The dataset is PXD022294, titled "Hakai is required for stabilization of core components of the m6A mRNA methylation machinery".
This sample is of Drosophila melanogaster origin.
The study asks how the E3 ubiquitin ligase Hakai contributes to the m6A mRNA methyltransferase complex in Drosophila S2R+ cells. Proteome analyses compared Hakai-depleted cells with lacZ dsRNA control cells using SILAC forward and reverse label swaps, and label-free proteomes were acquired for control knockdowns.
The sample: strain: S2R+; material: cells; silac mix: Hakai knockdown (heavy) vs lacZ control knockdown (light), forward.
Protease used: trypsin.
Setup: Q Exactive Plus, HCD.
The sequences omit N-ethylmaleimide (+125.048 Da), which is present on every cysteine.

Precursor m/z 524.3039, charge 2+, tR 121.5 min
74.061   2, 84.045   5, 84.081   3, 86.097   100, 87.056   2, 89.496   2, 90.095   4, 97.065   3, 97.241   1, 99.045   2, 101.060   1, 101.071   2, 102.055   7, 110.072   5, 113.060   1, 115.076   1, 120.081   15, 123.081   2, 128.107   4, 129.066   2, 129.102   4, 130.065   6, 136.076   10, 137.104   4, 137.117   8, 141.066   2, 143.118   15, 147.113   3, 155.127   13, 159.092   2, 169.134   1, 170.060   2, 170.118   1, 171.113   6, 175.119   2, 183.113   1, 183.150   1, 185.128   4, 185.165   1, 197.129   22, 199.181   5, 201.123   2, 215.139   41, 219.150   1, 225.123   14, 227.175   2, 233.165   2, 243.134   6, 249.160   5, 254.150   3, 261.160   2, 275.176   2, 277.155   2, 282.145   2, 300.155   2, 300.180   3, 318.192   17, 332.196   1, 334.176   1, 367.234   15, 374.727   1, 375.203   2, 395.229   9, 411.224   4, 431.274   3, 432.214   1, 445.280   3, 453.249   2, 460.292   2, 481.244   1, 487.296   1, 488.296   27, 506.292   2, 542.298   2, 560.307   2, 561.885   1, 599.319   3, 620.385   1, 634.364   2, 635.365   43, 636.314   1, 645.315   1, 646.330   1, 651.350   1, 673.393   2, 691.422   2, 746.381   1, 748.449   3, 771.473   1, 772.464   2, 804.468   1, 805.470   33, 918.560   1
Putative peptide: ELGLFGLYK[Label:13C(6)15N(2)], probability 0.99
Modified residues: a heavy SILAC label on K9
Formula: C45[13C]6H78N8[15N]2O13
Error: +3.9 ppm
Matched intensity: 72%
Bonds covered: 8 of 8
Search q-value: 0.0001
Precursor neutral mass: 1046.593 Da
Order not shown by the fragments: none
What each peak is: imm. E-H2O (84.045); imm. L/I (86.097); a1 (102.055); imm. F (120.081); imm. Y (136.076); y1-H2O (137.117); internal LG-CO (143.118); y1 (155.127); internal LG (171.113); a2 (215.139); b2-H2O (225.123); internal LF-CO (233.165); b2 (243.134); internal LY-CO (249.160); internal LF (261.160); internal LY (277.155); b3-H2O (282.145); b3 (300.155); y2-H2O (300.180); y2 (318.192); internal GLY (334.176); y6²⁺ (374.727); internal GLFG (375.203); b4-H2O (395.229); y3 (431.274); internal FGLY (481.244); y4 (488.296); b5-H2O (542.298); b5 (560.307); b6-H2O (599.319); y5 (635.365); y6 (748.449); y7 (805.470); y8 (918.560)